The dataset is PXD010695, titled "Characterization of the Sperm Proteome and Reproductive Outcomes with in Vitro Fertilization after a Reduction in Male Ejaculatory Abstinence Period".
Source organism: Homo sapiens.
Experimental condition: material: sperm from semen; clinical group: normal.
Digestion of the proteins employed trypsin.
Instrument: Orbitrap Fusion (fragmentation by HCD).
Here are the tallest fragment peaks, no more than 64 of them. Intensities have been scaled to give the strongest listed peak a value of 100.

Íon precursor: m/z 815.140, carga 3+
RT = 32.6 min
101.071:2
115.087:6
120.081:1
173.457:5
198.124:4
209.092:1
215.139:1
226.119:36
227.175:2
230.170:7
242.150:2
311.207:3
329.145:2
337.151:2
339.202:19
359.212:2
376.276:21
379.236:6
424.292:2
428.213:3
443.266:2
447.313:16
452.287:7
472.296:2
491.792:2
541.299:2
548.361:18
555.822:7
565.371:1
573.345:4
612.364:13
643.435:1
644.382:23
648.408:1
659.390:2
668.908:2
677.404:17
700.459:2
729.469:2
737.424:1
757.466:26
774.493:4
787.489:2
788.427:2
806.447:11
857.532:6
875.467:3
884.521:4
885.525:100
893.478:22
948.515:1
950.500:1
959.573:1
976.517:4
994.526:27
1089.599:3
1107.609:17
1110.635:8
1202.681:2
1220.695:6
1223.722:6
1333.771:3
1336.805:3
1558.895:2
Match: (tmt)-ELTALQPQLILTSEETAK(tmt)
Est. probability: 99%
Elemental formula: C103[13C]8H189N23[15N]2O35
Share of listed intensity explained: 84%
Backbone bonds with an ion: 16 of 17
Protein match: Dynein axonemal heavy chain 3 (DNAH3, Q8TD57)
Residues: 2699-2716
Organism: Homo sapiens
Observed mass: 2442.398 Da
What each peak is:
885.525 b6+
226.119 QP internal
994.526 y7+
757.466 b5+
644.382 b4+
893.478 y6+
376.276 y1+
339.202 y4++
548.361 y3+
677.404 y4+
1107.609 y8+
447.313 y2+
806.447 y5+
1110.635 b8+
452.287 PQLI internal
230.170 tag ion
857.532 a6+
1220.695 y9+
1223.722 b9+
573.345 b3+
976.517 y7-H2O+
198.124 QP-CO internal
875.467 y6-H2O+
1089.599 y8-H2O+
1336.805 b10+
1333.771 y10+
472.296 b2+
242.150 LQ internal
659.390 y4-H2O+
359.212 b1+
1202.681 y9-H2O+
1558.895 y12+
101.071 Q immonium
227.175 LI internal
729.469 a5+
215.139 LT internal
565.371 PQLIL internal